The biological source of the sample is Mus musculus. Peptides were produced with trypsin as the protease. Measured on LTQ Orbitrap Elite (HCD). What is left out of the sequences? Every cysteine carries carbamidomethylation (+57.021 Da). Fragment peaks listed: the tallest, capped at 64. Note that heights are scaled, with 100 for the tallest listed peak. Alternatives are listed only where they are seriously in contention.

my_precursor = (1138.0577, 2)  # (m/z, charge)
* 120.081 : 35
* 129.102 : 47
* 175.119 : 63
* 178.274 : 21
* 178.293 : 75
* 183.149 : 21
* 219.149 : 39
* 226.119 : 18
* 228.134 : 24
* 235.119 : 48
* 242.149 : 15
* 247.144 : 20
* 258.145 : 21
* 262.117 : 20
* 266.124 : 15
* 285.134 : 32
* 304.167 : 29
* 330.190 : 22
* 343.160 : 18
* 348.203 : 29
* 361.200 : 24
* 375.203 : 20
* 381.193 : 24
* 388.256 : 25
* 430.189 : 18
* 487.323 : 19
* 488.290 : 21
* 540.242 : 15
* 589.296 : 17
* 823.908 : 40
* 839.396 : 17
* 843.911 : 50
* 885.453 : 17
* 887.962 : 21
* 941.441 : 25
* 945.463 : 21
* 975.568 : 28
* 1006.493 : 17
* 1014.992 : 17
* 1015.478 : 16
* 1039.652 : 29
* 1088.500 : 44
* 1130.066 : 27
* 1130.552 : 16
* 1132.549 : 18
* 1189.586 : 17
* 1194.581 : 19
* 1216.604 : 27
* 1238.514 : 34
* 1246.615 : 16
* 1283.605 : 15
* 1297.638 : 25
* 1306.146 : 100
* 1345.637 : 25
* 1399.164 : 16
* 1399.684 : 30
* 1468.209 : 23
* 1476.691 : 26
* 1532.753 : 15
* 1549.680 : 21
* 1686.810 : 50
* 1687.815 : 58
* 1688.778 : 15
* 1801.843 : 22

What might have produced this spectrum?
{"FVGAVDPIMEKFNSSISYDR": "secure"}

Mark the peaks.
Imm-F at 120.081, y1 at 175.119, a2 at 219.149, int(VGA) at 228.134, b2 at 247.144, b3 at 304.167, int(GAVD) at 343.160, b4 at 375.203, y4 at 540.242, b6 at 589.296, y14^2+ at 843.911, y8 at 941.441, y18^2+ at 1014.992, y9 at 1088.500, y10 at 1216.604, y11 at 1345.637, y12 at 1476.691, y14 at 1686.810, y14 M+1 at 1687.815, y15 at 1801.843

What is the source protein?
Argininosuccinate lyase (Asl, Q91YI0), residues 13 to 32.

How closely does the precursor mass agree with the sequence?
The expected m/z is 1138.0568, making the error +0.8 ppm.

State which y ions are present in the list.
y1, y4, y8, y9, y10, y11, y12, y14, y15 and y18.